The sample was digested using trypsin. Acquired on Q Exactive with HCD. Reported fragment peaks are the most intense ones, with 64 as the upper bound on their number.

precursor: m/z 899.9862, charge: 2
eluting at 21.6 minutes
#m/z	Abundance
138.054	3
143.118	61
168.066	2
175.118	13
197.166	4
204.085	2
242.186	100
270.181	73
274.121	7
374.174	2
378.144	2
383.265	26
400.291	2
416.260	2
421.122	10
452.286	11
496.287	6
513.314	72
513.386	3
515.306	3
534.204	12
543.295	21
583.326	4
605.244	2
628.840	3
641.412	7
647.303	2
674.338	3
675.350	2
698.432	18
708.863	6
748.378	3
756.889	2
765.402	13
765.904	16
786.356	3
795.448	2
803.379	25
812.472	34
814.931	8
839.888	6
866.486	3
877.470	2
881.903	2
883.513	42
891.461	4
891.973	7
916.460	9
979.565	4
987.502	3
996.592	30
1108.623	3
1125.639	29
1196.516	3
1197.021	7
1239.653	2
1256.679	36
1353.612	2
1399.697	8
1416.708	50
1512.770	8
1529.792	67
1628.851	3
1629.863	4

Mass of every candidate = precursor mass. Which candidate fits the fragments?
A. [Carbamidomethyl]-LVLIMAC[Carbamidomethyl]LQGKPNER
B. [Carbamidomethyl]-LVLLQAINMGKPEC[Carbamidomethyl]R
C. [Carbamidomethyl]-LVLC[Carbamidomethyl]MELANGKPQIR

The answer is C. Matched b and y ions: 10 for A, 9 for B and 24 for C.

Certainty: good
Peak annotations:
242.186  a2
270.181  b2
513.314  y4
1529.792  y13
143.118  a1
1416.708  y12
883.513  y8
1256.679  y11
812.472  y7
996.592  y9
1125.639  y10
383.265  b3
803.379  b6
543.295  b4
698.432  y6
765.904  y13++ 13C
765.402  y13++
175.118  y1
534.204  internal LC[Carbamidomethyl]ME
421.122  internal C[Carbamidomethyl]ME
916.460  b7
1399.697  y12-NH3
814.931  y14++
1512.770  y13-NH3
274.121  internal LC[Carbamidomethyl]
641.412  y5
708.863  y12++
496.287  y4-NH3
891.461  precursor-NH3++
1629.863  y14 13C
979.565  y9-NH3
866.486  y8-NH3
674.338  b5
1108.623  y10-NH3
1628.851  y14
628.840  y11++
987.502  b8
1239.653  y11-NH3
374.174  internal MEL
795.448  y7-NH3
756.889  y13-NH3++
416.260  y3